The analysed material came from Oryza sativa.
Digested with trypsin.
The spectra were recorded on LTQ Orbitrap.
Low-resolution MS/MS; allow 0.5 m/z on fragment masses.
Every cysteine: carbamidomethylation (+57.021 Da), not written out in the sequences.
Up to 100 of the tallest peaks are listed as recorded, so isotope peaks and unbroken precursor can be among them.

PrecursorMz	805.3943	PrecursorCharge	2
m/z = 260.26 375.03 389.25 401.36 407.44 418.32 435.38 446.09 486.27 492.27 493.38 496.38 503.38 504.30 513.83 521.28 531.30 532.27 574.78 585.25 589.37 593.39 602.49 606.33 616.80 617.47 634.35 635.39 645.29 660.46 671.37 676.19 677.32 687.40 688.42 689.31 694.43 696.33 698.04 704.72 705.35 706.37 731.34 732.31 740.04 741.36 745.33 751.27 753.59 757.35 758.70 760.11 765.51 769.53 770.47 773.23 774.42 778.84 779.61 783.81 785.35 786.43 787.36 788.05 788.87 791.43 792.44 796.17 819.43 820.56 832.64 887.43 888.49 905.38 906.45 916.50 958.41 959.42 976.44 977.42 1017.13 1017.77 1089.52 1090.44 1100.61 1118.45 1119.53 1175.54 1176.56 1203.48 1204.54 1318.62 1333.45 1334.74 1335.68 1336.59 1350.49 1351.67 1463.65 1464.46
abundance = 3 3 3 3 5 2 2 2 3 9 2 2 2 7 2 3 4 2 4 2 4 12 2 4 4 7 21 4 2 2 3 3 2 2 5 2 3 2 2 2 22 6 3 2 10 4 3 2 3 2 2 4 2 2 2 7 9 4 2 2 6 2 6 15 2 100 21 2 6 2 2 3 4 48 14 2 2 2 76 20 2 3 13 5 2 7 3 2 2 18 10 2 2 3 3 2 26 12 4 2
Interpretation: MKFNIANPTTGCQK
ID confidence: 99%
Molecular formula: C68H112N20O21S2 | Intensity explained: 73% | Backbone bonds with an ion: 11 of 13 | Precursor neutral mass: 1608.774 Da
Annotation:
b2: 260.26
b3-H2O: 389.25
y4: 492.27
y4+i: 493.38
b4-NH3: 504.30
b4: 521.28
y5 or y11-H2O(2+): 593.39
a5: 606.33
b5: 634.35
b5+i: 635.39
b6-H2O: 687.40
b6-NH3: 688.42
b6-NH3+i: 689.31
y6: 694.43
b6: 705.35
b6+i: 706.37
y13(2+): 740.04
y7-NH3: 774.42
y7: 791.43
y7+i: 792.44
b7: 819.43
b7+i: 820.56
y8-H2O: 887.43
y8: 905.38
y8+i: 906.45
b8: 916.50
y9-H2O: 958.41
y9: 976.44
y9+i: 977.42
y10: 1089.52
y10+i: 1090.44
b11: 1175.54
b11+i: 1176.56
y11: 1203.48
y11+i: 1204.54
y12: 1350.49
y12+i: 1351.67
b13: 1463.65
b13+i: 1464.46